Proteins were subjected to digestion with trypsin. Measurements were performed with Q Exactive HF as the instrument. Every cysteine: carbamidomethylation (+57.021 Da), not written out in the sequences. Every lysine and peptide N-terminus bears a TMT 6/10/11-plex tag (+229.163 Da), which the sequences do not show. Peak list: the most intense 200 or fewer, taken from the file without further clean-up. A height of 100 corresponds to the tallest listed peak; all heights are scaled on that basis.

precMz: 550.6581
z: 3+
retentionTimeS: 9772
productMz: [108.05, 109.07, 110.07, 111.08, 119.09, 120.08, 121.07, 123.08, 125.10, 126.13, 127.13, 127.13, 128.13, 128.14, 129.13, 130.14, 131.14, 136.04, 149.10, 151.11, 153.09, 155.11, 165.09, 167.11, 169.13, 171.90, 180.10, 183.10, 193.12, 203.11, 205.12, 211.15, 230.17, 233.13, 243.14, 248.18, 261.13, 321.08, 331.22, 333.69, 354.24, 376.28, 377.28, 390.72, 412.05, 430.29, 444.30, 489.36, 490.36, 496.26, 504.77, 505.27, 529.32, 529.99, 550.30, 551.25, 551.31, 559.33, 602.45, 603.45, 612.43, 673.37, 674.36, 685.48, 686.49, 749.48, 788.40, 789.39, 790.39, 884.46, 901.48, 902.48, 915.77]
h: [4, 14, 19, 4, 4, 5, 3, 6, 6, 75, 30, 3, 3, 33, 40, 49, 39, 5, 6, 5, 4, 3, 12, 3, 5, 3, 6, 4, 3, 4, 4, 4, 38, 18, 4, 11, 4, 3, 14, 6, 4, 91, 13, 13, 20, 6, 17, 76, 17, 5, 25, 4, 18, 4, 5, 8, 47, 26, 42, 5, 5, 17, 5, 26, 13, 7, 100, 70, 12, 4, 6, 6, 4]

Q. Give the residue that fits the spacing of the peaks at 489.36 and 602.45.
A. The spacing of 113.09 matches leucine or isoleucine (L/I), whose residue mass is 113.08.

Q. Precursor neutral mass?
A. The expression (m/z − 1.00728) × 3 evaluates to 1648.952 Da.

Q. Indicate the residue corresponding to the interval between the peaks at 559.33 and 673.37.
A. The observed gap, 114.04, agrees with the residue mass of asparagine (N), 114.04.

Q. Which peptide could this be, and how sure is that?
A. TLDNDIM(+15.99)LIK - very high

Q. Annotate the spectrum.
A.
* 126.13 = reporter
* 127.13 = reporter
* 127.13 = reporter
* 128.13 = reporter
* 128.14 = reporter
* 129.13 = reporter
* 130.14 = reporter
* 131.14 = reporter
* 230.17 = intact tag
* 233.13 = internal IM(+15.99)-CO
* 261.13 = internal IM(+15.99)
* 331.22 = b1
* 376.28 = y1
* 377.28 = y1 iso1
* 444.30 = b2
* 489.36 = y2
* 490.36 = y2 iso1
* 559.33 = b3
* 602.45 = y3
* 603.45 = y3 iso1
* 673.37 = b4
* 685.48 = y4-CH4SO
* 686.49 = y4-CH4SO iso1
* 749.48 = y4
* 788.40 = b5
* 884.46 = b6-NH3
* 901.48 = b6

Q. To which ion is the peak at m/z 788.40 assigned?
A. Ion: b5. m/z: 788.40. Corresponds to the first 5 residues (TLDND), charge 1+.

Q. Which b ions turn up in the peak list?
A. b1, b2, b3, b4, b5 and b6.

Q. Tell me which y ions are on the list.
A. y1, y2, y3 and y4.

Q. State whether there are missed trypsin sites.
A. No site was missed.